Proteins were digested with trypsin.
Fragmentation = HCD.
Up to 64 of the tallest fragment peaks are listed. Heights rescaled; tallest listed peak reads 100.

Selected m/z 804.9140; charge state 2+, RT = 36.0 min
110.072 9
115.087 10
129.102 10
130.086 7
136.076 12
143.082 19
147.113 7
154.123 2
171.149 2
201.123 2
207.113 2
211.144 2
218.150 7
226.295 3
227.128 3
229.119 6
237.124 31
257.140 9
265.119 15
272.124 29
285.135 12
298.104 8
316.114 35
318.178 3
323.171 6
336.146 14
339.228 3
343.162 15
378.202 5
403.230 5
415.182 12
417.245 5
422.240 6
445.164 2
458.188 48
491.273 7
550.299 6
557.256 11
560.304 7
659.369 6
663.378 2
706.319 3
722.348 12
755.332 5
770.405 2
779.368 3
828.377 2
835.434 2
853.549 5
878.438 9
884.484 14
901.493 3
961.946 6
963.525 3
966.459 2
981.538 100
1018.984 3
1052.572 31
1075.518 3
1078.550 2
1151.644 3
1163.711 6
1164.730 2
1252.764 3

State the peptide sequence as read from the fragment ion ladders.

From precursor m/z 804.9140 and charge 2+, the neutral mass comes to 1607.813 Da.

We read the y series from the C-terminus, starting from water plus a proton (19.018):
y1 147.113: +128.095 = K
y? 560.304: +413.191 = a gap, not read here
y? 659.369: +99.065 = V
y? 884.484: +225.115 = perhaps P + Q (order unknown)
y? 981.538: +97.054 = P
y? 1052.572: +71.034 = A
y? 1151.644: +99.072 = V
From the last y ion to the whole peptide (MH+): 457.18 = a gap, not read here

b ions: N-terminus first, starting mass one proton (1.007):
b? 143.082: +142.075 = a mass that would fit A + A
b? 272.124: +129.042 = E
b? 343.162: +71.038 = A
b? 458.188: +115.026 = D
b? 557.256: +99.068 = V

Partial sequence: [gap 142.075]EADVAP[gap 225.115]V[gap 413.191]K.

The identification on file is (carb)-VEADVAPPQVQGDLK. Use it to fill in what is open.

142.075 = (carb)-V (calculated 142.074)
225.115 = PQ (calculated 225.111)
413.191 = QGDL (calculated 413.191)
The whole peptide comes to 1607.816 Da, against 1607.813 measured.

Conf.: 90%
Labelled peaks: 147.113 [y1+ +K] | 560.304 [y5+] | 659.369 [y6+ +V] | 884.484 [y8+ +PQ] | 981.538 [y9+ +P] | 491.273 [y9++] | 1052.572 [y10+ +A] | 1151.644 [y11+ +V] | 143.082 [b1+ +(carb)-V] | 272.124 [b2+ +E] | 343.162 [b3+ +A] | 458.188 [b4+ +D] | 557.256 [b5+ +V] | 129.102 [y1-H2O+] | 130.086 [y1-NH3+] | 770.405 [y7-NH3+] | 963.525 [y9-H2O+] | 115.087 [a1+] | 201.123 [int DL-CO] | 229.119 [int DL] | 298.104 [int EAD-H2O] | 316.114 [int EAD] | 323.171 [int PPQ] | 415.182 [int EADV] | 422.240 [int PPQV] | 550.299 [int PPQVQ]